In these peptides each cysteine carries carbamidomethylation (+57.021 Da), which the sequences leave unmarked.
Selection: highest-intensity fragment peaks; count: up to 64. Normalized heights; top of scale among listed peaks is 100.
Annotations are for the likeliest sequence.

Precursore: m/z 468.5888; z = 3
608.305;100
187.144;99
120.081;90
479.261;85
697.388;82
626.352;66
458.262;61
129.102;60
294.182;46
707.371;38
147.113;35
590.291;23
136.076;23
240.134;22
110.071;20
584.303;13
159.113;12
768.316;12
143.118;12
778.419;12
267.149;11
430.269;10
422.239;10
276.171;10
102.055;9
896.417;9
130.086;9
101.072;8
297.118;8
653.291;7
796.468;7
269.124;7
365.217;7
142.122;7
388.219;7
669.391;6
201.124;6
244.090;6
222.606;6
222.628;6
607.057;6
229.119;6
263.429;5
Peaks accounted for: 147.11 (y1+ +K); 294.18 (y2+ +F); 365.22 (y3+ +A); 422.24 (y4+ +G); 479.26 (y5+ +G); 240.13 (y5++); 608.31 (y6+ +E); 707.37 (y7+ +V); 778.42 (y8+ +A); 458.26 (b4+); 626.35 (b6+ +PA); 697.39 (b7+ +A); 129.10 (y1-H2O+); 130.09 (y1-NH3+); 276.17 (y2-H2O+); 590.29 (y6-H2O+); 430.27 (a4+); 669.39 (a7+); 201.12 (int VE-CO); 229.12 (int VE); 102.06 (imm. E); 120.08 (imm. F)
Call: KSEIPAAVEGGAFK 0.99
Modified residues: none
Monoisotopic mass: 1402.7456 Da
Precursor mass error: -0.8 ppm
Intensity explained: 73%
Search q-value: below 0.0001
Source protein: 60S ribosomal protein L13 (BJF96_g9689, A0A2J8E699)
Observed mass: 1402.745 Da

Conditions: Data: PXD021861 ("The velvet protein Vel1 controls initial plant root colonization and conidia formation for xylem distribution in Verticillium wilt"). The sample is from Verticillium dahliae JR2. Peptides were produced with trypsin as the protease. Which instrument? Q Exactive HF. Note that fragments of known charge are reported as if singly charged.